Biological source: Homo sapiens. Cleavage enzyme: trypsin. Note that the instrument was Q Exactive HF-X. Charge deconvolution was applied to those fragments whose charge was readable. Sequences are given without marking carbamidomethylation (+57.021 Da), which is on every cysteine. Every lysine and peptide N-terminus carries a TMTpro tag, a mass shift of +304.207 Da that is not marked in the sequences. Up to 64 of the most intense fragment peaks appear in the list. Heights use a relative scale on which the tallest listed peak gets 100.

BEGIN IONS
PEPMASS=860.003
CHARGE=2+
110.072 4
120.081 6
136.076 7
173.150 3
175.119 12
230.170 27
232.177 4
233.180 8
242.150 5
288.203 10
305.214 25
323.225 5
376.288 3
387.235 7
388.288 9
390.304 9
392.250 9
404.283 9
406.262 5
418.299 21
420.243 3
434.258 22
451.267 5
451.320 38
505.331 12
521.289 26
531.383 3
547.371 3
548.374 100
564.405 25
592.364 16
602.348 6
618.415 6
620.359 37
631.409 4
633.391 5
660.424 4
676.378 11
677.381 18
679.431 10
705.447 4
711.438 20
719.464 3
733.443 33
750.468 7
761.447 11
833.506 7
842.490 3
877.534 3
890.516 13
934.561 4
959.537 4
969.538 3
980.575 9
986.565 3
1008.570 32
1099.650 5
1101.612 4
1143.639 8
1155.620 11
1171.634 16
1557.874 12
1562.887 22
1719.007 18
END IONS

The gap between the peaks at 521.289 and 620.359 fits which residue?
Peak-to-peak difference 99.070; matches valine (V), residue mass 99.068.

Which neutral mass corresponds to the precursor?
The value is 1717.991 Da, the product of (m/z − 1.00728) and 2.

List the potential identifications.
ESVLQFYPK
Est. probability: 0.99

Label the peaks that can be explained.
{"120.08": "imm. F", "136.08": "imm. Y", "242.15": "int. LQ", "305.21": "intact tag", "406.26": "a1", "434.26": "b1", "451.32": "y1", "521.29": "b2", "548.37": "y2", "592.36": "a3", "602.35": "b3-H2O", "620.36": "b3", "705.45": "a4", "711.44": "y3", "733.44": "b4", "969.54": "y5-NH3", "980.58": "a6", "986.57": "y5", "1008.57": "b6", "1099.65": "y6", "1143.64": "a7", "1171.63": "b7", "1719.01": "precursor"}

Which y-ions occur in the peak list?
y1, y2, y3, y5 and y6.

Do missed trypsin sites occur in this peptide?
Missed cleavages: none.